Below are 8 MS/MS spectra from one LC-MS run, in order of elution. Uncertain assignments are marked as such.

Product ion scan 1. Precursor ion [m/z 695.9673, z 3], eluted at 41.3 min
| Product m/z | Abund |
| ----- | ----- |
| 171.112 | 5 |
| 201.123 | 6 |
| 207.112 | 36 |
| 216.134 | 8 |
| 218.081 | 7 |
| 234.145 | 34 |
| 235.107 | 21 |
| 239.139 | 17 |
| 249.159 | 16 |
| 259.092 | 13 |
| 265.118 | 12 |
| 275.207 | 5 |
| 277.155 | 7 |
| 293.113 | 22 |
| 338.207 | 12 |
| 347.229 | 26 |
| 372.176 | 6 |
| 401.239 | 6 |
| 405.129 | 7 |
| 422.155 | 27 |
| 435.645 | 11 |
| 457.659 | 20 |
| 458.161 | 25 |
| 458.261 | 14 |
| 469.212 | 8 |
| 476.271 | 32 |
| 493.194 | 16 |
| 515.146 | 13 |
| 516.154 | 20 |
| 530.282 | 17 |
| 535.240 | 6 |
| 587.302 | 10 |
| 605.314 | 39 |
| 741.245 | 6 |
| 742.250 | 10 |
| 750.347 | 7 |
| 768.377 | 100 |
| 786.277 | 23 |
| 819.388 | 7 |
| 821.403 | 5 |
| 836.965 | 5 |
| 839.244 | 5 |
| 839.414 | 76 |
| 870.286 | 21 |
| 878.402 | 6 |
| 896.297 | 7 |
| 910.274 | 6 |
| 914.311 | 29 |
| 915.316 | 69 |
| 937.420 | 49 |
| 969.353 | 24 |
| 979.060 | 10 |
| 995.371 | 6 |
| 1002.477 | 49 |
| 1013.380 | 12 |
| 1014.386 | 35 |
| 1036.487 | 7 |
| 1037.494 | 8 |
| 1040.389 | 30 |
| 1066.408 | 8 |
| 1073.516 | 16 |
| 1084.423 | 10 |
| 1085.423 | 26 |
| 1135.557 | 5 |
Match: LYTQPEEVAYAYEELSK with an iron(III) ion in place of three protons (+52.911 Da) (unlocalised)
How sure: fairly high
Measured neutral mass: 2084.880 Da
Peak annotations: y6 = 768.377 | y7 = 839.414 | y8 = 1002.477 | y5 = 605.314 | int AY-CO = 207.112 | y2 = 234.145 | y4 = 476.271 | b7 = 914.311 | int YEE = 422.155 | y3 = 347.229 | int YE = 293.113 | int AY = 235.107 | int AYEE = 493.194 | y9 = 1073.516 | a2 = 249.159 | y4-H2O = 458.261 | int EE = 259.092 | int YT = 265.118 | b8 = 1013.380 | y5-H2O = 587.302 | b9 = 1084.423 | y2-H2O = 216.134 | b9-H2O = 1066.408 | b2 = 277.155 | b7-H2O = 896.297 | b8-H2O = 995.371 | int LS = 201.123 | int YEEL = 535.240 | int EEL = 372.176 | y7-H2O = 821.403 | int VA = 171.112

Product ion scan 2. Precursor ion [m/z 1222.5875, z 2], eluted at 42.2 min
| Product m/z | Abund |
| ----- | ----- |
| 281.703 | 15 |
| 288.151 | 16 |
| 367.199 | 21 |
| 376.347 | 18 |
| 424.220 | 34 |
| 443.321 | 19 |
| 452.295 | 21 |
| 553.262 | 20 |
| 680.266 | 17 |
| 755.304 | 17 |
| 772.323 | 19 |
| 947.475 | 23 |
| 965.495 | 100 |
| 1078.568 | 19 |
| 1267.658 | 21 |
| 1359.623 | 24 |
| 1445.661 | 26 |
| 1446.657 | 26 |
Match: QDDLHYLISGLGDYTQAEGGYK with an M+1 precursor
How sure: low
Measured neutral mass: 2443.160 Da (M+1 peak)
Peak annotations: y4 = 424.220 | y14 13C = 1446.657 | y14 = 1445.661 | y3 = 367.199 | y5 = 553.262 | b6 = 772.323 | b6-NH3 = 755.304

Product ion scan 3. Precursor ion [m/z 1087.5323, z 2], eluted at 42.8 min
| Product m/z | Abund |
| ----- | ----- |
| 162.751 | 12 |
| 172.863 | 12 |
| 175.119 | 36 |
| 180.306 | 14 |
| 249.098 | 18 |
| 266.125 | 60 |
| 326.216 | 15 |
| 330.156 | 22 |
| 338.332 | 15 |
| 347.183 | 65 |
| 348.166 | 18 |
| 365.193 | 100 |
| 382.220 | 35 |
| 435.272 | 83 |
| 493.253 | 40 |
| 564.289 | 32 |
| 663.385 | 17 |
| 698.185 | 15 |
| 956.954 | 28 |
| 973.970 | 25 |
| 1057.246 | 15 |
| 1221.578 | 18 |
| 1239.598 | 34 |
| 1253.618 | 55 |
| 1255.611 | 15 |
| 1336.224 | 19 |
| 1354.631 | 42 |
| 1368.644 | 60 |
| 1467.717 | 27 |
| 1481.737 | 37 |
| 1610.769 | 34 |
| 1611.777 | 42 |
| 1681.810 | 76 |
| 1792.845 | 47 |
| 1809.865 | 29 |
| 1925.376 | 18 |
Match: NIHQAEIDSSC(+57.02)E(+14.02)LIDFLR
How sure: medium
Runners-up: NIHQAE(+14.02)IDSSC(+57.02)ELIDFLR [very low]
The fragments leave the site open.
Measured neutral mass: 2173.050 Da
Peak annotations for the leading candidate: b3 = 365.193 | y3 = 435.272 | y14 = 1681.810 | b3-H2O = 347.183 | y11 = 1368.644 | int HQ = 266.125 | y10 = 1253.618 | y15-NH3 = 1792.845 | y13 13C = 1611.777 | b4 = 493.253 | y12 = 1481.737 | y1 = 175.119 | y13 = 1610.769 | b5 = 564.289 | y15 = 1809.865 | y16²⁺ = 973.970 | b3-NH3 = 348.166 | y5 = 663.385

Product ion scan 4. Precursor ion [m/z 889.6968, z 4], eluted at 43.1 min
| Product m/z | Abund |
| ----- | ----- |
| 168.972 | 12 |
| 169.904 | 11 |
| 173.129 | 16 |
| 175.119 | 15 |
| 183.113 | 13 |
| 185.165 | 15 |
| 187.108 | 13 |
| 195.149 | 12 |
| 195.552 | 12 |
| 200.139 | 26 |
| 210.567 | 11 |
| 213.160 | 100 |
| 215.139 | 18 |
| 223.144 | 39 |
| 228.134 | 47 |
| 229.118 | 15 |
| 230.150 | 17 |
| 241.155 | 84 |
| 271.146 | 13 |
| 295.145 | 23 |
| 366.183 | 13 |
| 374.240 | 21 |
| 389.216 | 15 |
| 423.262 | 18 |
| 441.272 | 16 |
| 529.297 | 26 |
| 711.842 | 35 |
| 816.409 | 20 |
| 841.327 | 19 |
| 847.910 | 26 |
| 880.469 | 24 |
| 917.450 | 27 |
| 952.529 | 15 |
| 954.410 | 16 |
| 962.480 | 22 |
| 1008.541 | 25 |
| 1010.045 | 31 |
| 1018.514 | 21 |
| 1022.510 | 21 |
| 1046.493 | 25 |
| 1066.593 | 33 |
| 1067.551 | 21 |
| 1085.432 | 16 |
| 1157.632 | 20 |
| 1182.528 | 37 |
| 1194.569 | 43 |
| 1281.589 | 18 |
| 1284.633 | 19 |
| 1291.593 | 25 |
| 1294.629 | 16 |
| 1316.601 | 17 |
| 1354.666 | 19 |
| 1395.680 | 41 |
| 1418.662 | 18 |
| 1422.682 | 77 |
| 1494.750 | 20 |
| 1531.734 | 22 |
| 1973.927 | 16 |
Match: (+26.02)-LTISIDHTDGDLDVLNIYLEDKETGTM(+15.99)HNLK
How sure: very low
Measured neutral mass: 3554.758 Da
Peak annotations: a2 = 213.160 | b2 = 241.155 | b13 = 1422.682 | int LN = 228.134 | b11 = 1194.569 | b2-H2O = 223.144 | b13²⁺ = 711.842 | y8 = 917.450 | int LN-CO = 200.139 | y14²⁺ = 847.910 | y9 = 1046.493 | y13 = 1531.734 | y3 = 374.240 | y18²⁺ = 1067.551 | b9 = 1022.510 | y7 = 816.409 | y12-CH4SO = 1354.666 | y12 = 1418.662 | int TI = 215.139 | b4-H2O = 423.262 | b4 = 441.272 | int ID = 229.118

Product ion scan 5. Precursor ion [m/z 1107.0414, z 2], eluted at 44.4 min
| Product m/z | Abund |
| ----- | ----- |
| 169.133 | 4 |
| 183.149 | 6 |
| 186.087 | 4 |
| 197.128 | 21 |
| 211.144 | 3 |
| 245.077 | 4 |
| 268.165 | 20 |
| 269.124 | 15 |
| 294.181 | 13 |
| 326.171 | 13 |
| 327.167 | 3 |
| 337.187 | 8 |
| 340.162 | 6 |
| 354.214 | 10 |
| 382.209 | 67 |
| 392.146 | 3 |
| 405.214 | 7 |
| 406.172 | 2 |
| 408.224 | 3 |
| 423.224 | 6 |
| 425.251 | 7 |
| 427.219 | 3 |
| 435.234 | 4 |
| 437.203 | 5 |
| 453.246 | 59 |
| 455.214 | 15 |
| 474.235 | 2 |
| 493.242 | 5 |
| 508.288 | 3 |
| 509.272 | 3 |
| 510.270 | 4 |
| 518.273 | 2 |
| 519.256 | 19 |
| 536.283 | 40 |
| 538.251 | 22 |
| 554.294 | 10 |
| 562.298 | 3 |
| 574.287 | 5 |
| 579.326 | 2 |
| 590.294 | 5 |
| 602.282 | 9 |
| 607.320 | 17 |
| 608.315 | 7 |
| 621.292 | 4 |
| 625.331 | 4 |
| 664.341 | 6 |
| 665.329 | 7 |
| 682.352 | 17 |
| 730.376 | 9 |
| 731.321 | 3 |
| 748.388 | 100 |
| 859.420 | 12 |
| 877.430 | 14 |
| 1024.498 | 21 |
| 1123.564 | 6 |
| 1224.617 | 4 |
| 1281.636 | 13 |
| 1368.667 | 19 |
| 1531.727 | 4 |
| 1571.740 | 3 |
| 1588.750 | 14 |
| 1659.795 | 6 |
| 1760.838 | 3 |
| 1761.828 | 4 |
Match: (+26.02)-LGANATAGYSGTVFEPIDEFK
How sure: fairly high
Matched intensity: 85% | Measured neutral mass: 2212.068 Da
Peak annotations: y6 = 748.388 | b4 = 382.209 | b5 = 453.246 | b6-H2O = 536.283 | y4 = 538.251 | y8 = 1024.498 | b2 = 197.128 | b3 = 268.165 | y12 = 1368.667 | b7-H2O = 607.320 | b8 = 682.352 | int EPID = 455.214 | y7 = 877.430 | y14 = 1588.750 | y2 = 294.181 | y11 = 1281.636 | int PID = 326.171 | y7-H2O = 859.420 | a4 = 354.214 | b6 = 554.294 | int PIDEF = 602.282 | y6-H2O = 730.376 | a5 = 425.251 | y3-H2O = 405.214 | b8-NH3 = 665.329 | y15 = 1659.795 | b8-H2O = 664.341 | y3 = 423.224 | int PI-CO = 183.149 | y9 = 1123.564 | int AN = 186.087 | b7 = 625.331 | b5-H2O = 435.234 | a2 = 169.133 | y13 = 1531.727 | y16 13C = 1761.828 | int DE = 245.077 | y10 = 1224.617 | int PI = 211.144 | int DEF = 392.146 | y16 = 1760.838 | y14-NH3 = 1571.740

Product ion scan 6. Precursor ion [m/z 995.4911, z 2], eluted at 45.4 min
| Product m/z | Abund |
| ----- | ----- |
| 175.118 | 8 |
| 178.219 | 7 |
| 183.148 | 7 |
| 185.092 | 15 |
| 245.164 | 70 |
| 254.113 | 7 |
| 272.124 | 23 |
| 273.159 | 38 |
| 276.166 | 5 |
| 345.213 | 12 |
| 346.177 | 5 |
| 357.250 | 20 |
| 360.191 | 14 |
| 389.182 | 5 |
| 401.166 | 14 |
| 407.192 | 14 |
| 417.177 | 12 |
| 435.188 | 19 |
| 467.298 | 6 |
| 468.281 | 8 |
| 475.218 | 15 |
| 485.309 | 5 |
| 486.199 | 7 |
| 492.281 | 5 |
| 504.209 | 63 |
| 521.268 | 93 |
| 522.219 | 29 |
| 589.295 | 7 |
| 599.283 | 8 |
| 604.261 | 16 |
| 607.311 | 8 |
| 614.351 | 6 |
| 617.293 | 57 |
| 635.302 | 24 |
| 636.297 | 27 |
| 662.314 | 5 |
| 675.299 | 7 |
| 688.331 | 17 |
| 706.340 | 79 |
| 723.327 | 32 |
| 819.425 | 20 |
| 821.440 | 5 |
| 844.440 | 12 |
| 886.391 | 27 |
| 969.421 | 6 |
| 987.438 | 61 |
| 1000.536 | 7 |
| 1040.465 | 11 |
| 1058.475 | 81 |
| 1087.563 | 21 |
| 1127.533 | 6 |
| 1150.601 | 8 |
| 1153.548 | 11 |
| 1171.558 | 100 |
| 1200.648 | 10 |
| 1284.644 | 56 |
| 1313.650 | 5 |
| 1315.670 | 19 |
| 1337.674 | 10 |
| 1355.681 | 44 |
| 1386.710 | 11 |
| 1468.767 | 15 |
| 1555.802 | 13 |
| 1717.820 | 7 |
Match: (+26.02)-TGSYSLAILATYSDGSTTR
How sure: fairly high
Matched intensity: 72% | Measured neutral mass: 1988.968 Da
Peak annotations: y11 = 1171.558 | y5 = 521.268 | y10 = 1058.475 | b7 = 706.340 | b5-H2O = 504.209 | y9 = 987.438 | b6-H2O = 617.293 | y12 = 1284.644 | y13 = 1355.681 | y7 = 723.327 | b5 = 522.219 | y8 = 886.391 | y6 = 636.297 | b6 = 635.302 | b3 = 272.124 | b8 = 819.425 | b4 = 435.188 | b7-H2O = 688.331 | y14 = 1468.767 | b2 = 185.092 | y3-NH3 = 360.191 | a4 = 407.192 | y15 = 1555.802 | b4-H2O = 417.177 | y10-H2O = 1040.465 | y11-H2O = 1153.548 | y13-H2O = 1337.674 | y1 = 175.118 | a6 = 607.311 | b3-H2O = 254.113 | y9-H2O = 969.421 | y2 = 276.166

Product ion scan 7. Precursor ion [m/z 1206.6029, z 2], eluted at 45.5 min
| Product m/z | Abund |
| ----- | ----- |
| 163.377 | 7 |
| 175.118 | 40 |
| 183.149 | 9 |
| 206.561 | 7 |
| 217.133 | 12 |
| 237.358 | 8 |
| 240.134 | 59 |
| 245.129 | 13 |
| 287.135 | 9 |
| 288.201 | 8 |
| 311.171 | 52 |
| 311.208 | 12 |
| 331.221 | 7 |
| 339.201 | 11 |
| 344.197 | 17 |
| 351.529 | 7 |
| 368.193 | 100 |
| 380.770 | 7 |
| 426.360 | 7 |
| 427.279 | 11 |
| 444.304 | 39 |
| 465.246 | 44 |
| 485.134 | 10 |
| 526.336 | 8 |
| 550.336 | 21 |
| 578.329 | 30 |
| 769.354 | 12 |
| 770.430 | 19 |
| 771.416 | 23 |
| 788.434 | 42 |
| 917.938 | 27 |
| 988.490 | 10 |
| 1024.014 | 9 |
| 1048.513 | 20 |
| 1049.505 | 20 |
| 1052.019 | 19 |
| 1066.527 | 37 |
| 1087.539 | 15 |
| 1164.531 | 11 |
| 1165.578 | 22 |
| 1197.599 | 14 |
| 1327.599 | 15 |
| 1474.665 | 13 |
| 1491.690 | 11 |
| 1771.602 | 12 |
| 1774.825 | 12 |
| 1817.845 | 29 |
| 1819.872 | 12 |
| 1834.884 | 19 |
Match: (+26.02)-GGVAGPLPFVFYDYDQTDLRR
How sure: fairly high
Matched intensity: 78% | Measured neutral mass: 2411.191 Da
Peak annotations: b5 = 368.193 | b3 = 240.134 | b4 = 311.171 | b6 = 465.246 | y6 = 788.434 | y1 = 175.118 | y3 = 444.304 | y8 = 1066.527 | b7 = 578.329 | y14-NH3 = 1817.845 | y14²⁺ = 917.938 | y6-NH3 = 771.416 | a7 = 550.336 | y8-NH3 = 1049.505 | y8-H2O = 1048.513 | y6-H2O = 770.430 | y14 = 1834.884 | int PFV = 344.197 | y10-NH3 = 1327.599 | precursor-H2O²⁺ = 1197.599 | y11-NH3 = 1474.665 | int PF = 245.129 | int PFVFYD = 769.354 | int PF-CO = 217.133 | int AGPL = 339.201 | y3-NH3 = 427.279 | y9-NH3 = 1164.531 | y11 = 1491.690 | y2 = 331.221

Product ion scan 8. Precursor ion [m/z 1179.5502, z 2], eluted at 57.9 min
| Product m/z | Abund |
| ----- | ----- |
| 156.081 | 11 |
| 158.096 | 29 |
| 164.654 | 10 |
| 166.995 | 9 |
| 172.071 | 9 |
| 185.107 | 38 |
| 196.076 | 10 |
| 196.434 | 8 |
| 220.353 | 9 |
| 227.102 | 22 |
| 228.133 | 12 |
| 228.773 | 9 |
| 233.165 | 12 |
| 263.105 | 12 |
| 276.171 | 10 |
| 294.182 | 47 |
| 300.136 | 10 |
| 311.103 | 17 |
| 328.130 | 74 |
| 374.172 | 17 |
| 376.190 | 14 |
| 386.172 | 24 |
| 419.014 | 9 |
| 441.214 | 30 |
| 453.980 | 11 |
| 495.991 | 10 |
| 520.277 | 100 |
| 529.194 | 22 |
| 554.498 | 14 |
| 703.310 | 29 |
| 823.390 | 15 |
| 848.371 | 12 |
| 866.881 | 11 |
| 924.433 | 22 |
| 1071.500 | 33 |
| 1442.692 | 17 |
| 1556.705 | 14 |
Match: (+26.02)-WDLFDVNGSNIFTSSEPEFK
How sure: medium
Measured neutral mass: 2357.086 Da
Peak annotations: y4 = 520.277 | b2 = 328.130 | y2 = 294.182 | a1 = 185.107 | y9 = 1071.500 | b3 = 441.214 | b5 = 703.310 | int EP = 227.102 | y8 = 924.433 | y13 = 1442.692 | int PEF = 374.172 | y7 = 823.390 | int DLF = 376.190 | int FD = 263.105 | int NI = 228.133 | y2-H2O = 276.171 | a2 = 300.136 | int NG = 172.071

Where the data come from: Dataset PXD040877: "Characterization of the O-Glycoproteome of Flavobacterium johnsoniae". Sample origin: Flavobacterium johnsoniae UW101. Recorded for this sample: strain: UW101; extract: SDS-PAGE gel bands, trypsin digest. Protein digestion was performed with trypsin. For these measurements the instrument was Orbitrap Fusion Lumos.